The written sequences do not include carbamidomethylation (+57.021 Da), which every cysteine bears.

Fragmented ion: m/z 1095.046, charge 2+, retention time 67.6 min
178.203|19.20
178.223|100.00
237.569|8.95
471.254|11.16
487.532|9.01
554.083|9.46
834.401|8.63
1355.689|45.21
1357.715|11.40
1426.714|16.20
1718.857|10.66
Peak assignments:
- 1355.689: y14
- 1426.714: y15
- 1718.857: y17
- 471.254: b3
- 834.401: b6
Best match: EVK[GG]YEAPQATDGLAGALDAR
Probability: 0.60

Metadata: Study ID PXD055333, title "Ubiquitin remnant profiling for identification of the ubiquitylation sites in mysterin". Sample from Homo sapiens. Recorded for this sample: strain: HEK293T; material: cells; extract: K-ε-GG ubiquitin remnant peptide enrichment. Cleaved with trypsin. The fragmentation method was HCD, and the measurements were made on Orbitrap Fusion Lumos.